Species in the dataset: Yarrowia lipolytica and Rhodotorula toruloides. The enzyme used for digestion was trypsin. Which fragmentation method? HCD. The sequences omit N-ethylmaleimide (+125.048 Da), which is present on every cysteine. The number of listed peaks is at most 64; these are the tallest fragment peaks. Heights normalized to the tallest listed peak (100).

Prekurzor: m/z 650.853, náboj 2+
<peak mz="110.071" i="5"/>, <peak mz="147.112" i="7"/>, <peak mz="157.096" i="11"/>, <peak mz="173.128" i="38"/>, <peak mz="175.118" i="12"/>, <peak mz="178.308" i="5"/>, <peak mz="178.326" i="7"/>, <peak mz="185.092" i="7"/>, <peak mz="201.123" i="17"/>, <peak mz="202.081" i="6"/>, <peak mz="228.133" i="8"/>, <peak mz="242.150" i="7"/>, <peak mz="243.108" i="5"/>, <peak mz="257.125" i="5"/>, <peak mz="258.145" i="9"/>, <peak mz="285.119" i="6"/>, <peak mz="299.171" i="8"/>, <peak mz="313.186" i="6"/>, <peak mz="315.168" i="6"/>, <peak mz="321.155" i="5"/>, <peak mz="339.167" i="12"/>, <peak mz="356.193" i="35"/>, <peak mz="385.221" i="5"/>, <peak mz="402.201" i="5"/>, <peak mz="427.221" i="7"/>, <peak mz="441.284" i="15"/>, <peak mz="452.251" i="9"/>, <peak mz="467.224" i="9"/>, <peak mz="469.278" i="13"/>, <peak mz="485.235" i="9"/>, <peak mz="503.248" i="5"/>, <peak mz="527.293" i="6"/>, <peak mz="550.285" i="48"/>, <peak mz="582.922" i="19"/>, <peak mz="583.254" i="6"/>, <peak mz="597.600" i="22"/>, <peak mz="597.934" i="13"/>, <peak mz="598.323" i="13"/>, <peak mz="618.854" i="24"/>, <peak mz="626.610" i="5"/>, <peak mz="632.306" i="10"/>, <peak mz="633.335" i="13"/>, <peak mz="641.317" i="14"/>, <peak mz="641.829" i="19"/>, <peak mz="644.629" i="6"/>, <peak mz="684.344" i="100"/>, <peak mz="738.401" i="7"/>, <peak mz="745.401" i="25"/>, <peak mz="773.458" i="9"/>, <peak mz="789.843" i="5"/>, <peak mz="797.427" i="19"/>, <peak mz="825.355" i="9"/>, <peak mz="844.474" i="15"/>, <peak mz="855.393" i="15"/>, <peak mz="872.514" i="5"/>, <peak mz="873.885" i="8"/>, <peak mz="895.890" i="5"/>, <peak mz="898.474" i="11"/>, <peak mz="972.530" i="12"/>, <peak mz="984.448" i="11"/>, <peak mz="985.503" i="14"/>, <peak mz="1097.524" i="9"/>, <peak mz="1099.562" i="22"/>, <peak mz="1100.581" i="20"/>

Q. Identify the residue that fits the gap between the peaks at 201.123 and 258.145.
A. With a residue mass of 57.021, glycine (G) matches the gap of 57.022.

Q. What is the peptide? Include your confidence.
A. SLGAQVFAAAHTK
Estimated confidence: confident
Other candidates: n/a

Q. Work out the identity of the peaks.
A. {"110.071": "imm H", "147.112": "y1", "173.128": "a2", "201.123": "b2", "242.150": "internal LGA", "257.125": "internal GAQ", "258.145": "b3", "299.171": "internal AQV", "356.193": "internal GAQV", "385.221": "y3", "527.293": "y5", "598.323": "y6", "745.401": "y7", "844.474": "y8", "898.474": "b10-H2O", "972.530": "y9", "1100.581": "y11"}

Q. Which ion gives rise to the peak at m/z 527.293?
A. Ion: y5. m/z: 527.293. Corresponds to the last 5 residues (AAHTK), charge 1+.

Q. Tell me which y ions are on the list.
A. y1, y3, y5, y6, y7, y8, y9 and y11.

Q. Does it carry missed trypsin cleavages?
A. None present.

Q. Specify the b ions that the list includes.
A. b2 and b3.